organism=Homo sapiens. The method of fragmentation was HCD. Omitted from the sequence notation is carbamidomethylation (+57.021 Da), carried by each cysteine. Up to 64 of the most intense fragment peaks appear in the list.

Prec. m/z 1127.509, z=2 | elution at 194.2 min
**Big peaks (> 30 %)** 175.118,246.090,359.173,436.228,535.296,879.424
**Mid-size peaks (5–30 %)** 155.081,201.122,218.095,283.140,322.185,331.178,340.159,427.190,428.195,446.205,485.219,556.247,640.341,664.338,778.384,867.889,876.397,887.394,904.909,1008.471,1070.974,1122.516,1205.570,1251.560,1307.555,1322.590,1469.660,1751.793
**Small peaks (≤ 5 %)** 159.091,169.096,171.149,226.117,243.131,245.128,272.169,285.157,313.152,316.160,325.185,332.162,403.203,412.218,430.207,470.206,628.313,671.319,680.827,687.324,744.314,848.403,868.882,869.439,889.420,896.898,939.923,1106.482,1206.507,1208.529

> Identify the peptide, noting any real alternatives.
  [Carbamyl]-AMLSGPGQFAENETNEVNFR	0.99

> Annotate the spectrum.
{"436.228": "y3", "246.090": "b2", "359.173": "b3", "535.296": "y4", "879.424": "y7", "175.118": "y1", "1322.590": "y11", "1469.660": "y12", "1122.516": "y9", "876.397": "y15++", "322.185": "y2", "283.140": "internal PGQ", "778.384": "y6", "904.909": "y16++", "664.338": "y5", "1008.471": "y8", "340.159": "internal GPGQ", "1251.560": "y10", "485.219": "b5-H2O", "867.889": "y15-NH3++", "428.195": "b4-H2O", "155.081": "internal GP", "218.095": "a2", "1751.793": "y15", "201.122": "internal LS", "446.205": "b4", "331.178": "a3", "332.162": "internal MLS", "430.207": "internal PGQF", "245.128": "internal ML"}

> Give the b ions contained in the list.
b2, b3 and b4.

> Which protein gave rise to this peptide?
Elongin-C (ELOC, Q15369), residues 44 to 63.